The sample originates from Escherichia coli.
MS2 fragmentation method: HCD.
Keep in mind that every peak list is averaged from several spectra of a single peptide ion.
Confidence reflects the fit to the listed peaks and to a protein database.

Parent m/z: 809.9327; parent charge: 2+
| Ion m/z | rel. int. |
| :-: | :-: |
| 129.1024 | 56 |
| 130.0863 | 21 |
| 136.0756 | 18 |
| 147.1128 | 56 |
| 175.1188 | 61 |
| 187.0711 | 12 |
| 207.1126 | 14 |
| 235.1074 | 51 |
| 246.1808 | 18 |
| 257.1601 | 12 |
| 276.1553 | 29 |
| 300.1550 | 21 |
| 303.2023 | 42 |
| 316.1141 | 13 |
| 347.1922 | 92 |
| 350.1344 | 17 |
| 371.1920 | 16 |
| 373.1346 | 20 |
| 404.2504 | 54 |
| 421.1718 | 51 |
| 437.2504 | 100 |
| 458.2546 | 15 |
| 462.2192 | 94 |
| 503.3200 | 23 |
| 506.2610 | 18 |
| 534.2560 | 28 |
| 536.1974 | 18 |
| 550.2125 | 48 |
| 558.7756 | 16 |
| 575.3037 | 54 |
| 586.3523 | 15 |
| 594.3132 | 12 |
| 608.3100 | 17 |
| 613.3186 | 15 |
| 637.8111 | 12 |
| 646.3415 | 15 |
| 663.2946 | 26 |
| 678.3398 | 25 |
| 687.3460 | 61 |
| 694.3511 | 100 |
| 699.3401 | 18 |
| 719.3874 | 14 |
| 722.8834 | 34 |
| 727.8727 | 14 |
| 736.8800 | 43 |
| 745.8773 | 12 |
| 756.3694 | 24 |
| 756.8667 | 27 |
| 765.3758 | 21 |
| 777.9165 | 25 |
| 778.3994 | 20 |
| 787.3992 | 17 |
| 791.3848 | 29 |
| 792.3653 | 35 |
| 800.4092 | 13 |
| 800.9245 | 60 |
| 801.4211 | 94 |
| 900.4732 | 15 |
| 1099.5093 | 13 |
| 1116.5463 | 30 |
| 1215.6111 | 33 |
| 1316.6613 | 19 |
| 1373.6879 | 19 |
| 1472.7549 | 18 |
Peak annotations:
y_1 +K: 147.1128
y_2 +V: 246.1808
y_3 +G: 303.2023
y_4 +T: 404.2504
y_5 +V: 503.3200
y_7 +SE: 719.3874
b_4: 458.2546
b_5 +K: 586.3523
b_8 +GQE: 900.4732
b_10 +SE: 1116.5463
b_10²⁺: 558.7756
b_11 +V: 1215.6111
b_11²⁺: 608.3100
b_12 +T: 1316.6613
b_13 +G: 1373.6879
b_13²⁺: 687.3460
b_14 +V: 1472.7549
b_14²⁺: 736.8800
y_1-H2O: 129.1024
y_1-NH3: 130.0863
y_14-H2O²⁺: 722.8834
b_10-NH3: 1099.5093
b_13-H2O²⁺: 678.3398
b_14-H2O²⁺: 727.8727
precursor-H2O²⁺: 800.9245
precursor-NH3²⁺: 801.4211
Call: RGMLKGQESEVTGVK 0.99
Elemental formula: C67H119N21O23S; Calculated mass: 1617.8508 Da; Explained intensity: 41%; Protein's organism: Escherichia coli; Order not fixed by the main ion series: R1-L4, G6-E8, S9-E10